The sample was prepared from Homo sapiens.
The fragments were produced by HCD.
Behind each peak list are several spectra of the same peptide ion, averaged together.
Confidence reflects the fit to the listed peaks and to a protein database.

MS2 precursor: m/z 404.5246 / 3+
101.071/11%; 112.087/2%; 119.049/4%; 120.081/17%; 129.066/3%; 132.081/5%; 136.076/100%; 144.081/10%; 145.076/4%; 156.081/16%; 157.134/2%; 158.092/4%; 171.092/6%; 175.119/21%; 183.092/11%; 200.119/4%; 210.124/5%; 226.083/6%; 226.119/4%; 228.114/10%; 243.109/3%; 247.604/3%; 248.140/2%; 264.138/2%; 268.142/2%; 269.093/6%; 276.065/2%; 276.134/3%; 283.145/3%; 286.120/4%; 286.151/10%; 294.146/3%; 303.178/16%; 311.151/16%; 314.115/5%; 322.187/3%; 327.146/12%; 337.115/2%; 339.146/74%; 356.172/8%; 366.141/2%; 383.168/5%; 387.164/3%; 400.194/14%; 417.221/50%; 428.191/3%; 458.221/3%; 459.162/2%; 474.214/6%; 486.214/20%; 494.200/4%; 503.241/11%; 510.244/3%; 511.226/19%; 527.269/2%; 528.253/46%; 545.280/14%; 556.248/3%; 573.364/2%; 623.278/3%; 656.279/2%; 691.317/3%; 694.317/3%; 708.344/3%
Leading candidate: (ac)-WQFYQNQR, probability 99%
Molecular formula: C56H74N16O15
Calculated mass: 1210.5520 Da
Backbone bonds with an ion: 5 of 7
Protein: Keratin, type II cuticular Hb5 (KRT85, P78386)
Position in protein: 155-162
Order taken from the database: W1-F3
Ions assigned:
101.071/11% <immonium Q>; 112.087/2% <immonium R-NH3>; 119.049/4% <?>; 120.081/17% <immonium F>; 129.066/3% <?>; 132.081/5% <?>; 136.076/100% <immonium Y>; 144.081/10% <?>; 145.076/4% <?>; 156.081/16% <?>; 157.134/2% <?>; 158.092/4% <y1-NH3>; 171.092/6% <?>; 175.119/21% <y1>; 183.092/11% <?>; 200.119/4% <?>; 210.124/5% <?>; 226.083/6% <?>; 226.119/4% <?>; 228.114/10% <?>; 243.109/3% <QN internal>; 247.604/3% <?>; 248.140/2% <QF-CO internal>; 264.138/2% <?>; 268.142/2% <?>; 269.093/6% <?>; 276.065/2% <?>; 276.134/3% <QF internal>; 283.145/3% <?>; 286.120/4% <?>; 286.151/10% <y2-NH3>; 294.146/3% <?>; 303.178/16% <y2>; 311.151/16% <?>; 314.115/5% <?>; 322.187/3% <?>; 327.146/12% <?>; 337.115/2% <?>; 339.146/74% <b2-H2O>; 356.172/8% <?>; 366.141/2% <?>; 383.168/5% <?>; 387.164/3% <?>; 400.194/14% <y3-NH3>; 417.221/50% <y3>; 428.191/3% <?>; 458.221/3% <?>; 459.162/2% <?>; 474.214/6% <?>; 486.214/20% <b3-H2O>; 494.200/4% <?>; 503.241/11% <?>; 510.244/3% <?>; 511.226/19% <?>; 527.269/2% <y4-H2O>; 528.253/46% <y4-NH3>; 545.280/14% <y4>; 556.248/3% <?>; 573.364/2% <?>; 623.278/3% <?>; 656.279/2% <?>; 691.317/3% <y5-NH3>; 694.317/3% <?>; 708.344/3% <y5>